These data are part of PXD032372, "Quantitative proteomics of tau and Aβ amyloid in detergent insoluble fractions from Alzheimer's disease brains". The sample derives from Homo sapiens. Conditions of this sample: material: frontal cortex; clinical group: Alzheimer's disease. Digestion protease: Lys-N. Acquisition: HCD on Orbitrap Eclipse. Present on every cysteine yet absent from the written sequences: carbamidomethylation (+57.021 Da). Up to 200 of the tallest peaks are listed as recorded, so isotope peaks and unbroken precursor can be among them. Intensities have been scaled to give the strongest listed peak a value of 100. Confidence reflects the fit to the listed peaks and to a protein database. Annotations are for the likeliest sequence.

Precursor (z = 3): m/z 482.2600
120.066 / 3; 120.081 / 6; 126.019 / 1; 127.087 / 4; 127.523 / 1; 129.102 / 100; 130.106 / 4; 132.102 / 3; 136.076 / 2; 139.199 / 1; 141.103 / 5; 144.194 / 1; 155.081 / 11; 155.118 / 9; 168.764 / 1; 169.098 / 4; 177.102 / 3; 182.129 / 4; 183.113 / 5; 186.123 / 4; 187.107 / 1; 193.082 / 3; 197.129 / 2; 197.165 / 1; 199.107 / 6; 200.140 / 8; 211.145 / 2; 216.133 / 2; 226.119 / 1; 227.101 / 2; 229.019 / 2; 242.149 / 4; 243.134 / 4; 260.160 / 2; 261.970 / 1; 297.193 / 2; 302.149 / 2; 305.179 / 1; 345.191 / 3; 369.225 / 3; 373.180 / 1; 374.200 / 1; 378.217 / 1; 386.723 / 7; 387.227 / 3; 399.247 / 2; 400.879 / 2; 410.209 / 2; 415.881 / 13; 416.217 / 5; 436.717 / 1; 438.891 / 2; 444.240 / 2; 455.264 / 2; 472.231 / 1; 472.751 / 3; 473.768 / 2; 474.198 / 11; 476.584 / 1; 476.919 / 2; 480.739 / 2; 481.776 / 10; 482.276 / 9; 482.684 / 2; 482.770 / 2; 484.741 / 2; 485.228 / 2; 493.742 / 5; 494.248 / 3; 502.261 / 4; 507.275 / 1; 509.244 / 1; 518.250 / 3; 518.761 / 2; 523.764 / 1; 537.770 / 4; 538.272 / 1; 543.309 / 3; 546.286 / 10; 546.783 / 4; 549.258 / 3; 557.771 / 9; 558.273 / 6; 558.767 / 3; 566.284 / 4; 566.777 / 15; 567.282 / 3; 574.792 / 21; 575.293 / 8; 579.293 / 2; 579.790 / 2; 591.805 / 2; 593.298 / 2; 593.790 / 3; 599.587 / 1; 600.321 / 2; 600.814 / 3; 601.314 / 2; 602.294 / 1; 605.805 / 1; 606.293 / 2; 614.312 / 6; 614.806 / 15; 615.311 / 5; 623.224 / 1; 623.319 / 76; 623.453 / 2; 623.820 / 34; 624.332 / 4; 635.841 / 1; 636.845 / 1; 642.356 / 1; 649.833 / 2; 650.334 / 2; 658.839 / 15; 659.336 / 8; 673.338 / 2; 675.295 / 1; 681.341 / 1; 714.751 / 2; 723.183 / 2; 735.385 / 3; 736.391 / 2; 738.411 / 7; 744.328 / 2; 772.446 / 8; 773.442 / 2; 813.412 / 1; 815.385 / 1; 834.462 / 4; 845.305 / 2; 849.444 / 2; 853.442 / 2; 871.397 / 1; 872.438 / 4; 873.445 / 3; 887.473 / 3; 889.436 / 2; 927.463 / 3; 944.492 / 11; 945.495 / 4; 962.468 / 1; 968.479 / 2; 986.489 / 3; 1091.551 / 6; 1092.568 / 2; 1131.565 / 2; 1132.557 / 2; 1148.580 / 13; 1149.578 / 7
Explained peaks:
132.102	y1 +L
260.160	y2 +Q
374.200	y3 +N
772.446	y6 +NRK
386.723	y6(2+)
887.473	y7 +D
444.240	y7(2+)
944.492	y8 +G
472.751	y8(2+)
1091.551	y9 +F
546.286	y9(2+)
1148.580	y10 +G
574.792	y10(2+)
623.319	y11(2+) +P
415.881	y11(3+)
658.839	y12(2+) +A
200.140	b2 +KA
297.193	b3 +P
673.338	b7
593.298	b11(2+)
242.149	y2-H2O
243.134	y2-NH3
378.217	y6-NH3(2+)
927.463	y8-NH3
537.770	y9-NH3(2+)
1131.565	y10-NH3
566.284	y10-NH3(2+)
614.312	y11-H2O(2+)
614.806	y11-NH3(2+)
649.833	y12-H2O(2+)
650.334	y12-NH3(2+)
182.129	b2-H2O
183.113	b2-NH3
169.098	b4-NH3(2+)
476.584	parent-NH3(3+)
127.087	internal-PG-CO
155.081	internal-PG
226.119	internal-APG
302.149	internal-PGF
399.247	internal-NRK
474.198	internal-PGFGD
120.081	immonium F
387.227	y6(2+) iso1
416.217	y11(3+) iso1
476.919	parent-NH3(3+) iso1
538.272	y9-NH3(2+) iso1
546.783	y9(2+) iso1
575.293	y10(2+) iso1
615.311	y11-NH3(2+) iso1
623.820	y11(2+) iso1
659.336	y12(2+) iso1
945.495	y8 iso1
1149.578	y10 iso1
Assignment: KAPGFGDNRKNQL
How sure: confident, 99%
PTMs: none | Intensity explained: 52% | Bonds covered: 10 of 12 | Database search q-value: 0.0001 | Protein's organism: Homo sapiens